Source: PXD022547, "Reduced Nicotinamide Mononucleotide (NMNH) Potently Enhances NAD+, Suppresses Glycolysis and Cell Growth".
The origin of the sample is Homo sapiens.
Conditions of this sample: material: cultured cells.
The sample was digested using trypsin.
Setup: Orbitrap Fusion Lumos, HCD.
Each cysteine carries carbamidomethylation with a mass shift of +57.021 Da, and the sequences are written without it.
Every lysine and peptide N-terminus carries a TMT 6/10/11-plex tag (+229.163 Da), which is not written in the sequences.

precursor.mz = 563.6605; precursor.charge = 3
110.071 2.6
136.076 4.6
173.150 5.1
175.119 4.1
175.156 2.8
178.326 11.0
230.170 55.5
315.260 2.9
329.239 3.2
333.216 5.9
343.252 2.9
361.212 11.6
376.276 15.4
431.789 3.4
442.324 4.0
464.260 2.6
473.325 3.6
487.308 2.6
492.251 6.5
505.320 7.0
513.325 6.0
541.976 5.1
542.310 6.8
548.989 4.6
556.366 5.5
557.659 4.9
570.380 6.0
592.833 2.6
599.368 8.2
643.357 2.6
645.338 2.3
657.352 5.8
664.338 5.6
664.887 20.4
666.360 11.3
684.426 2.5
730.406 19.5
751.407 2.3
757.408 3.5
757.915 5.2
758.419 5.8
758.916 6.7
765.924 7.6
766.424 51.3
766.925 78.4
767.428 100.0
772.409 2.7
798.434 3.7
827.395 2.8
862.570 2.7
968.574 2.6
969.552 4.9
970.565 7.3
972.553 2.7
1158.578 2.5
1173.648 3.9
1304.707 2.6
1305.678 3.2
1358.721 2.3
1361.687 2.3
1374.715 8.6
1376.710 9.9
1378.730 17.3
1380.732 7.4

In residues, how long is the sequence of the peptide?
Residues: 8.

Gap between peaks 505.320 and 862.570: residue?
Observed 357.250, residue mass 357.258, matched to lysine (K) with a TMT 6/10/11-plex tag.

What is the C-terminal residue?
K, that is, lysine.

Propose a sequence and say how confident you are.
MMATYKEK [0.99]

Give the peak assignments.
imm(Y) = 136.08, whole tag = 230.17, a1 = 333.22, b1 = 361.21, y1 = 376.28, y3^2 = 431.79, a2 = 464.26, y2-H2O = 487.31, b2 = 492.25, y2 = 505.32, y4^2 = 513.33, precursor-H2O^3 = 557.66, b6^2 = 592.83, y6^2 = 599.37, b7^2 = 657.35, b4 = 664.34, y7^2 = 664.89, b5 = 827.40, y3 = 862.57

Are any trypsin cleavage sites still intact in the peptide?
1, located after K6.

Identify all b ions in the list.
b1, b2, b4, b5, b6 and b7.

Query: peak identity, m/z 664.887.
At m/z 664.887 the ion is y7^2, which denotes the last 7 residues (MATYKEK), charge 2+.